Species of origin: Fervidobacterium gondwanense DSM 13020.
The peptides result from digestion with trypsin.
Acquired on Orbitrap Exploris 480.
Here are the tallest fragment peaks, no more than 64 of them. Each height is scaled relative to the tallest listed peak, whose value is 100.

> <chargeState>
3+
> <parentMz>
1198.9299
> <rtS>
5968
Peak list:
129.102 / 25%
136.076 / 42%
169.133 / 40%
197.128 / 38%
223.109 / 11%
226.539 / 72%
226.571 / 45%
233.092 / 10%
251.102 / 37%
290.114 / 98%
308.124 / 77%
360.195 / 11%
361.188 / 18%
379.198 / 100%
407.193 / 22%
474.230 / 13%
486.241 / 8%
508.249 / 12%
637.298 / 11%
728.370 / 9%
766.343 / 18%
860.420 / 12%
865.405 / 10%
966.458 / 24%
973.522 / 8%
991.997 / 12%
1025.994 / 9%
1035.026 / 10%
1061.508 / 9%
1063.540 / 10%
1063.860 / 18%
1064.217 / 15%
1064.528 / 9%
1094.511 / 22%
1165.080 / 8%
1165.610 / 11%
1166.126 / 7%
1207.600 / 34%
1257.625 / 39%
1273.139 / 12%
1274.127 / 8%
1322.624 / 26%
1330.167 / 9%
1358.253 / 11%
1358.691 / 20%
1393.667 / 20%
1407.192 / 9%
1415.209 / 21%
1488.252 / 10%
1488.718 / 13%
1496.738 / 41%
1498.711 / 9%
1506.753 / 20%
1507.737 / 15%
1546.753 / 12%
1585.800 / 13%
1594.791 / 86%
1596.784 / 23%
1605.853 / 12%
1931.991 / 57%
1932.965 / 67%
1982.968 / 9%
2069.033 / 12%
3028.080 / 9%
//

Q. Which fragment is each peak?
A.
- 508.249: y4
- 637.298: y5 +E
- 766.343: y6 +E
- 865.405: y7 +V
- 966.458: y8 +T
- 1094.511: y9 +Q
- 1207.600: y10 +L
- 1322.624: y11 +D
- 1393.667: y12 +A
- 1506.753: y13 +L
- 1931.991: y17
- 2069.033: y18 +H
- 1035.026: y18++
- 1165.080: y20++ +LF
- 1273.139: y22++ +TD
- 1496.738: y26++
- 1594.791: y28++ +PV
- 251.102: b2 +YS
- 308.124: b3 +G
- 407.193: b4 +V
- 1415.209: b26++
- 1488.718: y13-H2O
- 1025.994: y18-H2O++
- 1488.252: y26-NH3++
- 1585.800: y28-H2O++
- 233.092: b2-H2O
- 290.114: b3-H2O
- 486.241: b5-H2O
- 223.109: a2
- 379.198: a4
- 169.133: internal VP-CO
- 197.128: internal VP
- 360.195: internal PVY
- 136.076: imm Y

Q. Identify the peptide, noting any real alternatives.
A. YSGVPVYNGLTDLFHPTQVLADLQTVEEEFGR
Estimated confidence: near certain, 99%

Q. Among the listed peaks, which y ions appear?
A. y4, y5, y6, y7, y8, y9, y10, y11, y12, y13, y17, y18, y20, y22, y26 and y28.

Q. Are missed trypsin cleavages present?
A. No missed sites.

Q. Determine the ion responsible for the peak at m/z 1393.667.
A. The peak at m/z 1393.667 comes from y12, that is, the last 12 residues (ADLQTVEEEFGR), charge 1+.

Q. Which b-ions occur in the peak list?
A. b2, b3, b4 and b26.